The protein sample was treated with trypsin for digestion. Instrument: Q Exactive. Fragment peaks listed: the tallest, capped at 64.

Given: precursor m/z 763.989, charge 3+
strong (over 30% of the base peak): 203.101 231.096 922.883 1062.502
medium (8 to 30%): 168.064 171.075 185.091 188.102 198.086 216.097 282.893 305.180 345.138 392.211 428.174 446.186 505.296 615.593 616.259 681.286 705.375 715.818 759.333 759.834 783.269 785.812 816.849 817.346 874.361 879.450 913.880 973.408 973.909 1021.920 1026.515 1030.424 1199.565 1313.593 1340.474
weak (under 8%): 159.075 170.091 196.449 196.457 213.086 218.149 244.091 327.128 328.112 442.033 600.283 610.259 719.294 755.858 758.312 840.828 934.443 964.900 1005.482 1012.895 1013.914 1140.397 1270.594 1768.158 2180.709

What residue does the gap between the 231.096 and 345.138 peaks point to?
A residue mass of 114.043, that of asparagine (N), matches the observed gap of 114.042.

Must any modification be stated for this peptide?
Modified: yes (carbamidomethylation on C9).

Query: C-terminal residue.
Lysine (K)

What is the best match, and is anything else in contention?
1. TENTPDDSC[Carbamidomethyl]AHGANDAELSSAK (almost certain, 99%)

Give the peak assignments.
m/z 159.08: int(SA)
m/z 188.10: int(NT-CO)
m/z 198.09: int(NT-H2O)
m/z 203.10: a2
m/z 213.09: b2-H2O
m/z 216.10: int(NT)
m/z 218.15: y2
m/z 231.10: b2
m/z 244.09: int(EN)
m/z 305.18: y3
m/z 327.13: b3-H2O
m/z 328.11: b3-NH3
m/z 345.14: b3
m/z 392.21: y4
m/z 428.17: b4-H2O
m/z 446.19: b4
m/z 505.30: y5
m/z 600.28: y12 2+
m/z 705.38: y7
m/z 715.82: y14 2+
m/z 758.31: precursor-NH3 3+
m/z 759.33: y15 2+
m/z 759.83: y15 2+ iso1
m/z 816.85: y16 2+
m/z 817.35: y16 2+ iso1
m/z 874.36: y17 2+
m/z 913.88: y18-H2O 2+
m/z 922.88: y18 2+
m/z 934.44: y9
m/z 964.90: y19-NH3 2+
m/z 973.41: y19 2+
m/z 973.91: y19 2+ iso1
m/z 1005.48: y10
m/z 1021.92: y20-NH3 2+
m/z 1030.42: y20 2+
m/z 1062.50: y11
m/z 1199.57: y12
m/z 1270.59: y13

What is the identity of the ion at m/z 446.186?
m/z 446.186 represents b4, namely the first 4 residues (TENT), charge 1+.